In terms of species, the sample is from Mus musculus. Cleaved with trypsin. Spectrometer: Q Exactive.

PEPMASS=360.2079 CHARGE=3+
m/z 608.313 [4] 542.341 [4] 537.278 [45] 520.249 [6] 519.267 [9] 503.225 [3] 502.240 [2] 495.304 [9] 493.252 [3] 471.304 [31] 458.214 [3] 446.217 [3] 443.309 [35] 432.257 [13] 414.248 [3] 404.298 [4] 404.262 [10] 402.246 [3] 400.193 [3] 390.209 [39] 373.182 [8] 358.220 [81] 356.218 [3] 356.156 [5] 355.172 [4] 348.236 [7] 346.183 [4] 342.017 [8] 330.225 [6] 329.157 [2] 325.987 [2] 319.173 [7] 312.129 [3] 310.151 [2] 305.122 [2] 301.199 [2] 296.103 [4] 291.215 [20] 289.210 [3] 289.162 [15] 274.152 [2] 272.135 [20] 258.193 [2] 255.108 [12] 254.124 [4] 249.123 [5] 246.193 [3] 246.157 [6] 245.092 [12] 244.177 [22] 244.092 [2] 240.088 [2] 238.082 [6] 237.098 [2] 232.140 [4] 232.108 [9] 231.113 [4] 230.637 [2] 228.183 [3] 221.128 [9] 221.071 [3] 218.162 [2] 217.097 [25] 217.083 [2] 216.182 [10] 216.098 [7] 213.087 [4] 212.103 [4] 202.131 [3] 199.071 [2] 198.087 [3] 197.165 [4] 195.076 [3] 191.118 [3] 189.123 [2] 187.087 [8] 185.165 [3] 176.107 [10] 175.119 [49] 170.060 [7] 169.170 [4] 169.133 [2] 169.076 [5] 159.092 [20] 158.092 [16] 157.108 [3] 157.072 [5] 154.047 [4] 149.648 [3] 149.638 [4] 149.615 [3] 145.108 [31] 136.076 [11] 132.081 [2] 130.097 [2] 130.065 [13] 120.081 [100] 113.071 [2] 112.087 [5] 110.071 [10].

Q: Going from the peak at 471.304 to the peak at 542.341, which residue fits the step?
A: They sit 71.037 apart, and that matches alanine (A) (residue mass 71.037).

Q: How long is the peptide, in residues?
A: 8 residues.

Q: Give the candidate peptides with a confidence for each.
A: [iTRAQ4plex]-VNLAFTNR (99%)

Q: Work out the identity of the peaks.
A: 175.119 y1; 289.162 y2; 390.209 y3; 537.278 y4; 608.313 y5; 244.177 b1; 358.220 b2; 471.304 b3; 542.341 b4; 157.108 y1-H2O; 158.092 y1-NH3; 272.135 y2-NH3; 373.182 y3-NH3; 519.267 y4-H2O; 520.249 y4-NH3; 216.182 a1; 330.225 a2; 443.309 a3; 198.087 internal-TN-H2O; 216.098 internal-TN; 221.128 internal-FT-CO; 231.113 internal-FT-H2O; 249.123 internal-FT; 112.087 immonium R-NH3; 120.081 immonium F; 145.108 whole tag

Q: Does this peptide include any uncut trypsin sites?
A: Zero missed sites.

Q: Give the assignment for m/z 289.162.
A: The ion at m/z 289.162 is y2, corresponding to the last 2 residues (NR), charge 1+.

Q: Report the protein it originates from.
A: Tektin-3 (Tekt3, Q6X6Z7), residues 343 to 350.

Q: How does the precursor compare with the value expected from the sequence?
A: With a calculated m/z of 360.2090, the error comes to -3.2 ppm.